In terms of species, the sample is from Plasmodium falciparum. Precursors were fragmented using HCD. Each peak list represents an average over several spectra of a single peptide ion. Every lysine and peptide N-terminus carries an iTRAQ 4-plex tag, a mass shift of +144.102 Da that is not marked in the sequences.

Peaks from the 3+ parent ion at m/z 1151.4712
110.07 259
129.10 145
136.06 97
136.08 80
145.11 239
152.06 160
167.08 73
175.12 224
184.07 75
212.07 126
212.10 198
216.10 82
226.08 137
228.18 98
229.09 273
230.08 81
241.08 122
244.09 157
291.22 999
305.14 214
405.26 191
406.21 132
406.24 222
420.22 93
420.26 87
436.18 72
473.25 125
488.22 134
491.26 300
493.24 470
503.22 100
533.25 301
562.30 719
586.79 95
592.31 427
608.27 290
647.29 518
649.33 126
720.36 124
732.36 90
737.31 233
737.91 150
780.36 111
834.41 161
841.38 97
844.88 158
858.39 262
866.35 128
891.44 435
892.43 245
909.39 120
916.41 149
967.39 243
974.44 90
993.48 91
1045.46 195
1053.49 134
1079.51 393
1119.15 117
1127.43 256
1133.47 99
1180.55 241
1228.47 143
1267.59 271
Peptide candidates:
1) STSAAST[+79.9663]S[+79.9663]DEISGSEGPSTESTSTGNQGEDK, probability 0.35
2) STSAASTS[+79.9663]DEIS[+79.9663]GSEGPSTESTSTGNQGEDK, probability 0.15
3) STSAASTS[+79.9663]DEISGS[+79.9663]EGPSTESTSTGNQGEDK, probability 0.15
4) STSAAST[+79.9663]SDEIS[+79.9663]GSEGPSTESTSTGNQGEDK, probability 0.05
5) something unlisted, probability 0.30
The site of the modification is ambiguous.
Assignments (best match): 291.22 [y1+], 562.30 [b5+], 891.44 [y7+], 592.31 [y4+], 1079.51 [y9+], 491.26 [b4+], 1267.59 [y11+], 892.43 [y7+ iso1], 1180.55 [y10+], 145.11 [intact tag], 406.24 [y2+], 834.41 [y6+], 488.22 [y8-NH3++], 649.33 [b6+], 473.25 [b4-H2O+], 720.36 [y5+], 841.38 [y15++], 420.22 [b3+], 732.36 [b7-H3PO4+]